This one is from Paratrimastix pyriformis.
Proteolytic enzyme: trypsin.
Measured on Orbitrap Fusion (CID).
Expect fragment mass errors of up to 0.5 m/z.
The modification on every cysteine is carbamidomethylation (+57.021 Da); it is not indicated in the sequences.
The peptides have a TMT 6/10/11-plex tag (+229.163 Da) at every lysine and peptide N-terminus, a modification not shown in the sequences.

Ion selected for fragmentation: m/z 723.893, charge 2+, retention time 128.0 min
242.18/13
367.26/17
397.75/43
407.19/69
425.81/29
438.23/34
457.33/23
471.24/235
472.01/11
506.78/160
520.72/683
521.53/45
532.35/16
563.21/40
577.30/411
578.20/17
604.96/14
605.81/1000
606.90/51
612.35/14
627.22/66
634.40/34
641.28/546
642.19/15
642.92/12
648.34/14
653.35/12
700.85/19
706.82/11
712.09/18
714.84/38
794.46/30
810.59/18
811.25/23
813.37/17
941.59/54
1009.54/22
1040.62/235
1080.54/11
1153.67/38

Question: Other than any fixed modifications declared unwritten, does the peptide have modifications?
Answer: No, none.

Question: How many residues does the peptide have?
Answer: 11 residues.

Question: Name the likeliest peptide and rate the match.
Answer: HAPVCFVIGAF
Confidence: very high

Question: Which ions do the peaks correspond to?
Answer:
367.26,b1
397.75,b5^2
407.19,y4
438.23,b2
471.24,b6^2
520.72,b7^2
577.30,b8^2
605.81,b9^2
634.40,b4
641.28,b10^2
714.84,parent-H2O^2
794.46,b5
941.59,b6
1009.54,y9
1040.62,b7
1153.67,b8

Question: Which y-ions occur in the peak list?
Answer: y4 and y9.